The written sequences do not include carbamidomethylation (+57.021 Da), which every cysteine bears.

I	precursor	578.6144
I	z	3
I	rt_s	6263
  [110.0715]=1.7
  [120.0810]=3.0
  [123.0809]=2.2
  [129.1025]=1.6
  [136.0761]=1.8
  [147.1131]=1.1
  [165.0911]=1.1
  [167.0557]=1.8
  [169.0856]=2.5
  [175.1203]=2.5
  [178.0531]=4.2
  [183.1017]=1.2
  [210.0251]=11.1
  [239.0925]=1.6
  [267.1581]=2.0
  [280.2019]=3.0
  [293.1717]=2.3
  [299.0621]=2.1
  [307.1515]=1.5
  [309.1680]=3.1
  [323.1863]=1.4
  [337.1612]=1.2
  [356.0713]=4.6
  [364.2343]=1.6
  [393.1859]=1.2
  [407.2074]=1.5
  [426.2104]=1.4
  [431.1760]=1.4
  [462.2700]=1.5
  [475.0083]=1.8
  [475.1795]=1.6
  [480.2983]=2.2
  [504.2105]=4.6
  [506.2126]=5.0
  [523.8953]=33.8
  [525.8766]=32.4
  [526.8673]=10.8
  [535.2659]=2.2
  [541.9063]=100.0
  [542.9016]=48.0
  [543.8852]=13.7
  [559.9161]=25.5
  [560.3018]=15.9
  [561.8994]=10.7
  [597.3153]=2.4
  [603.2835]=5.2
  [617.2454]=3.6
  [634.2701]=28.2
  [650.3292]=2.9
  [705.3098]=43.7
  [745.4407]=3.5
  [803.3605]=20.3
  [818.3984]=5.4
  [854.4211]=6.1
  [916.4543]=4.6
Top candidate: M(ox)VQEVAELIAGACGGGR
Chance of being right: 99%
Calculated mass: 1732.8236 Da
Neutral mass: 1732.821 Da
Ions assigned: y1 175.1203; y5 506.2126; y7 634.2701; y8 705.3098; y9 818.3984; b4 504.2105; b5 603.2835; b7 803.3605; b8 916.4543; y7-NH3 617.2454

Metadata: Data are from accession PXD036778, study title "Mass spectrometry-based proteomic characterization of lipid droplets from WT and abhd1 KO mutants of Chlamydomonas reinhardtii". Sample organism: Chlamydomonas reinhardtii. Conditions of this sample: material: isolated lipid droplets; treatment: nitrogen starvation; genotype: wild type. The digestion used trypsin. Data were collected on Q Exactive HF.